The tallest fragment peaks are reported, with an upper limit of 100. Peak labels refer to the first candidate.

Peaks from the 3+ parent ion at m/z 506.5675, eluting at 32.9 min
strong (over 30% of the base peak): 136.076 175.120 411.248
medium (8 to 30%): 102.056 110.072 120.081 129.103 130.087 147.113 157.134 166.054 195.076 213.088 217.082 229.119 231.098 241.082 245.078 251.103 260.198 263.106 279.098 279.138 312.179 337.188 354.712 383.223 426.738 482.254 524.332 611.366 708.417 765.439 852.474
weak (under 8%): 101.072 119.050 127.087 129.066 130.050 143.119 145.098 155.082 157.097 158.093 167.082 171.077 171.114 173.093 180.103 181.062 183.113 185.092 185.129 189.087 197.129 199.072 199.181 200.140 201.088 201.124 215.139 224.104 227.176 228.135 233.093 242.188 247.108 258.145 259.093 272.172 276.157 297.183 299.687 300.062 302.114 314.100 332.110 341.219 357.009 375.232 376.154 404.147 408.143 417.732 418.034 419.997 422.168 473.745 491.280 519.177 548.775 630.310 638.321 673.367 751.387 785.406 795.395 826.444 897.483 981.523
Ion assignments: 175.120 (y(1) +R) | 272.172 (y(2) +P) | 180.103 (y(3)^2+ +S) | 673.367 (y(6) +SAR) | 337.188 (y(6)^2+) | 630.310 (y(12)^2+) | 259.093 (b(2) +EE) | 158.093 (y(1)-NH3) | 241.082 (b(2)-H2O) | 102.056 (a(1)) | 231.098 (a(2))
Interpretation: EEEEGAEASARSPR
Confidence in the match: 0.90
Also possible: -
Mods: none | Calculated monoisotopic mass: 1516.6754 Da | Backbone bonds with an ion: 5 of 13 | Protein: Progesterone receptor (PGR, P06401) | Residues: 389-402 | Protein's organism: Homo sapiens | Neutral mass: 1516.681 Da | Order not fixed by the main ion series: E3-A8, S9-R11

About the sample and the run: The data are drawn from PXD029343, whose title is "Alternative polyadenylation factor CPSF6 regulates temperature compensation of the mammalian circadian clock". Origin (species): Homo sapiens. Protease for the digest: trypsin. Fragmentation: HCD; instrument: Q Exactive HF.